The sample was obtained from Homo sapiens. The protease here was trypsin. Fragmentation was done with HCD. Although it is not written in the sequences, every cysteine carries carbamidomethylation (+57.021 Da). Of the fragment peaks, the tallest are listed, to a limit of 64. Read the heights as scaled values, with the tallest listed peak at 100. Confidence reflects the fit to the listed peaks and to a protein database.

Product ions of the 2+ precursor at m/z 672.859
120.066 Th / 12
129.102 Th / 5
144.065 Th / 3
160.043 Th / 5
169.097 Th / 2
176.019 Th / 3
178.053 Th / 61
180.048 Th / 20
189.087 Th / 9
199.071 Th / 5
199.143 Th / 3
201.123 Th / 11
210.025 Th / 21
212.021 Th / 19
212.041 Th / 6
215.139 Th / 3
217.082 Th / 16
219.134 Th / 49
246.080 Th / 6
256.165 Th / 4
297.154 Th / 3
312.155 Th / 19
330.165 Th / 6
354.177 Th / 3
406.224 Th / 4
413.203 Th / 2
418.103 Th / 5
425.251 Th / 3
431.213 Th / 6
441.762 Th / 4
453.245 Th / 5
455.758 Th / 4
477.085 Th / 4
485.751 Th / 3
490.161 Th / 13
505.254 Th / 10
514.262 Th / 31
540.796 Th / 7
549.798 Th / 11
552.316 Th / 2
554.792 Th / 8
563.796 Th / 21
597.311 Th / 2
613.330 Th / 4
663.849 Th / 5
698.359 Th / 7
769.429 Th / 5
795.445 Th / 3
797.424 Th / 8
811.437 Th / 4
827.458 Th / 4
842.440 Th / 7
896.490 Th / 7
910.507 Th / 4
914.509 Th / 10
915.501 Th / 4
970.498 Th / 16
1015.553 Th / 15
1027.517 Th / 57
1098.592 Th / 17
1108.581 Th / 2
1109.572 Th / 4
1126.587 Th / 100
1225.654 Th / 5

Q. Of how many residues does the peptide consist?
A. It has 13 residues.

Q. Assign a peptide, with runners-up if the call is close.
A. DTLTSRPAQGVVT - secure, 99%

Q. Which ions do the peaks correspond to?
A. 120.066 = y1, 219.134 = y2, 914.509 = y9, 1015.553 = y10, 217.082 = b2, 330.165 = b3, 431.213 = b4, 842.440 = b8, 970.498 = b9, 485.751 = b9 2+, 1027.517 = b10, 514.262 = b10 2+, 1126.587 = b11, 563.796 = b11 2+, 1225.654 = b12, 613.330 = b12 2+, 201.123 = y2-H2O, 896.490 = y9-H2O, 199.071 = b2-H2O, 312.155 = b3-H2O, 413.203 = b4-H2O, 505.254 = b10-H2O 2+, 1108.581 = b11-H2O, 554.792 = b11-H2O 2+, 189.087 = a2, 1098.592 = a11, 663.849 = prec-H2O 2+, 169.097 = internal-PA, 199.143 = internal-VV, 215.139 = internal-TL, 256.165 = internal-GVV, 297.154 = internal-PAQ, 354.177 = internal-PAQG, 453.245 = internal-PAQGV, 552.316 = internal-PAQGVV